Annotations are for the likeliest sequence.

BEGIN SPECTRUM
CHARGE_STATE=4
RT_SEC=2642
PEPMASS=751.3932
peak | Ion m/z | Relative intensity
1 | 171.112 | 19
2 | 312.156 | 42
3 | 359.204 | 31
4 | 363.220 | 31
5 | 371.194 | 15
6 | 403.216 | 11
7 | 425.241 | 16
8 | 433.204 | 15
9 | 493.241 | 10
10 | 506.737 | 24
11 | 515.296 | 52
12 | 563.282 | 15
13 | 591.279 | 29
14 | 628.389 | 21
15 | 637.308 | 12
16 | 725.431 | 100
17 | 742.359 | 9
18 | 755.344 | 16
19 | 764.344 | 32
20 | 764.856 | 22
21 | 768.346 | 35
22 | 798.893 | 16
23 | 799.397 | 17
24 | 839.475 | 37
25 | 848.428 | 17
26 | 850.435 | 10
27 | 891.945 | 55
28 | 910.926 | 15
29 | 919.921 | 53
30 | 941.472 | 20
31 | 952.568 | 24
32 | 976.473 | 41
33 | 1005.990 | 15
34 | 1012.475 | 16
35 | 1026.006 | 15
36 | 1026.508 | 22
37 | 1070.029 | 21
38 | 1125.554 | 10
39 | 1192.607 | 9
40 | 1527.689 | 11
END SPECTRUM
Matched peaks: 725.431 y7; 919.921 b16^2+; 515.296 y5; 312.156 internal-PVD; 976.473 b17^2+; 839.475 y8; 768.346 b6; 764.344 b13^2+; 363.220 y7^2+; 359.204 y3; 506.737 b8^2+; 952.568 y9; 1026.508 b18^2+ isotope; 628.389 y6; 171.112 internal-LG; 425.241 internal-PVDI; 1012.475 b8; 755.344 b13-H2O^2+; 910.926 b16-H2O^2+; 1026.006 b18^2+; 433.204 b7^2+; 563.282 b9^2+; 637.308 b5; 1527.689 b13; 1125.554 b9
Peptide: VRHEDMPFLEDGTPVDIVLNPLGVPSR
Assignment confidence: 0.99
Elemental formula: C133H212N36O41S; Monoisotopic mass: 3001.5331 Da; Precursor mass error: +3.5 ppm; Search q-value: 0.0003; Protein match: DNA-directed RNA polymerase subunit beta (rpoB, F0RA30); Protein positions: 1062-1088; Species: Cellulophaga lytica; Precursor neutral mass: 3001.544 Da

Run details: Species in the dataset: Cellulophaga lytica and Pseudosulfitobacter pseudonitzschiae. Sample details: material: cells from agar colonies; medium: RMAR agar (1.2% agar). Protease for the digest: trypsin. The peptide ions were fragmented by HCD; the mass spectrometer was Orbitrap Exploris 480.